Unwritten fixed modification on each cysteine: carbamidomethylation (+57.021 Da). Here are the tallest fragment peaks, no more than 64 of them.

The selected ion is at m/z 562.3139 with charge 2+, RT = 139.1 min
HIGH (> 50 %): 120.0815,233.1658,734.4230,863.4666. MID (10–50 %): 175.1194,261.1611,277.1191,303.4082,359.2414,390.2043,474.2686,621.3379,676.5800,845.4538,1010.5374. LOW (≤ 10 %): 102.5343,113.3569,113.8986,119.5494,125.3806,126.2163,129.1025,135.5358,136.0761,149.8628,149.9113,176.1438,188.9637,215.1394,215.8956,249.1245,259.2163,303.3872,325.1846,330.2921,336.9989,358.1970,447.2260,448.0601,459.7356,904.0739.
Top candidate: LFELFDALR
Assignment confidence: 0.99
PTMs: none
Molecular formula: C54H82N12O14
Explained intensity: 82%
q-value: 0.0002
Observed mass: 1122.613 Da
Order not fixed by the main ion series: A7-L8
Annotation:
m/z 120.0815: F immonium
m/z 175.1194: y1
m/z 233.1658: a2
m/z 249.1245: internal-FE-CO
m/z 261.1611: b2
m/z 277.1191: internal-FE
m/z 359.2414: y3
m/z 390.2043: b3
m/z 447.2260: internal-LFDA
m/z 474.2686: y4
m/z 621.3379: y5
m/z 734.4230: y6
m/z 845.4538: y7-H2O
m/z 863.4666: y7
m/z 1010.5374: y8

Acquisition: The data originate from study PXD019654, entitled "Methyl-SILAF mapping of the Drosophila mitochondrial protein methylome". In terms of species, the sample is from Drosophila melanogaster. Proteins were digested with trypsin. Frag. method: HCD.